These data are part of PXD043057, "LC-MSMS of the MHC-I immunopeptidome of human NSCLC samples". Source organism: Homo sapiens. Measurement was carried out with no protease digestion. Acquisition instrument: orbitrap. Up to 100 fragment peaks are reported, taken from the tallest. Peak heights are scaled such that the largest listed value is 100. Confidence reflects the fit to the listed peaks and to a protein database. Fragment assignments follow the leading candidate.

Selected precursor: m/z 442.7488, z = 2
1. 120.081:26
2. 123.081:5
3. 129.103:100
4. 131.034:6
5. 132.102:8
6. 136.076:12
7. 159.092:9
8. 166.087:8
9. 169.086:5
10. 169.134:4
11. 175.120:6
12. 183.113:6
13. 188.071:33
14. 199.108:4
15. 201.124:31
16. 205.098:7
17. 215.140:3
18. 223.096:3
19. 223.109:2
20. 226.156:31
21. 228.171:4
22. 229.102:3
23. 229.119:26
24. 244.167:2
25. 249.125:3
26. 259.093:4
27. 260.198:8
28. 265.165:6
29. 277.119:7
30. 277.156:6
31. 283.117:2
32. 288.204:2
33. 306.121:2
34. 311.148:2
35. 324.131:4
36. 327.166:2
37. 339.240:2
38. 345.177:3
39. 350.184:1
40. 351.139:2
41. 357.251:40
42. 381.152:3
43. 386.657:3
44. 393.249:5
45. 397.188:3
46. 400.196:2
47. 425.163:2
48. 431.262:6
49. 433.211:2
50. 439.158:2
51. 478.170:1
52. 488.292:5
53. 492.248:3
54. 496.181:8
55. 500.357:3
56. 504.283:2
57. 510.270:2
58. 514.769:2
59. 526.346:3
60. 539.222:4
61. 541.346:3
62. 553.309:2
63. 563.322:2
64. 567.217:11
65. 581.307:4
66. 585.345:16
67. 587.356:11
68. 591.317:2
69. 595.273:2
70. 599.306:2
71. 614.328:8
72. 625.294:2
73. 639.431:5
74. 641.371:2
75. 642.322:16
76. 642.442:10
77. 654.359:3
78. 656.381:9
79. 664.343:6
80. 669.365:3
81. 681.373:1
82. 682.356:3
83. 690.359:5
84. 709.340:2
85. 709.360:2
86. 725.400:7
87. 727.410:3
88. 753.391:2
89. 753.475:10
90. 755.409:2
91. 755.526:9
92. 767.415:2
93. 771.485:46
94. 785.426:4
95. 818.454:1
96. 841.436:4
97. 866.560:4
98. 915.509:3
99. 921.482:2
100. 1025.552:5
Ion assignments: 132.102 -> y1 +L, 260.198 -> y2 +K, 357.251 -> y3 +P, 488.292 -> y4 +M, 585.345 -> y5 +P, 656.381 -> y6 +A, 785.426 -> y7 +E, 229.119 -> b2 +VE, 753.391 -> b7, 339.240 -> y3-H2O, 767.415 -> y7-H2O, 201.124 -> a2, 725.400 -> a7
Matches:
1. VEAPMPKL (0.99)
Modified residues: none
Elemental formula: C40H69N9O11S
Theoretical neutral mass: 883.4837 Da
Share of listed intensity explained: 22%
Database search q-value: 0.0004
Protein: Heat shock protein beta-1 (HSPB1, P04792)
Taxon: Homo sapiens
Neutral mass: 883.483 Da
Residues whose order the peaks leave open: none